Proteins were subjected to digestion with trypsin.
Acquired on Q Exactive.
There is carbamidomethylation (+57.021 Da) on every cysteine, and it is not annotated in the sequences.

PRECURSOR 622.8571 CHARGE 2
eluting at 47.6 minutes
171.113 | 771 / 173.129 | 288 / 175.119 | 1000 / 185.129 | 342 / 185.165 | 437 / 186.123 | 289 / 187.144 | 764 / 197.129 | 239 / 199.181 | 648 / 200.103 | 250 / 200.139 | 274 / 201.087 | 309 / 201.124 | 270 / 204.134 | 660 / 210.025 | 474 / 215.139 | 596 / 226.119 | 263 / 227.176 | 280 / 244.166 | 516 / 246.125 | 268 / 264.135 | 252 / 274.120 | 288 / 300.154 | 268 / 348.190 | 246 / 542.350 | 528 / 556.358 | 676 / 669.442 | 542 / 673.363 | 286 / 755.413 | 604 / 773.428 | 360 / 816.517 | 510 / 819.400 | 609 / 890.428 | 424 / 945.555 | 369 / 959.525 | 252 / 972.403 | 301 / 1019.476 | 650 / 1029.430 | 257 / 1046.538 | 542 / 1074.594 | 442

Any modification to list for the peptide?
The answer is no.

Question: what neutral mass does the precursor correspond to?
1243.700 Da = 2 × (m/z − 1.00728).

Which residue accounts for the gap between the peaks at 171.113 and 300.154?
The gap equals 129.041 and corresponds to glutamate (E), which has a residue mass of 129.043.

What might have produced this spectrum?
VAEEFIGRPVK
Estimated probability: 0.99

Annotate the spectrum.
171.113 is b2, 300.154 is b3, 556.358 is y5, 669.442 is y6, 816.517 is y7, 945.555 is y8, 1074.594 is y9

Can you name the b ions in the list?
b2 and b3.

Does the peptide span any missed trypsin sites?
None were missed.

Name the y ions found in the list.
y5, y6, y7, y8 and y9.

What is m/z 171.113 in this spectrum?
Peak m/z 171.113 -> b2: the first 2 residues (VA), charge 1+.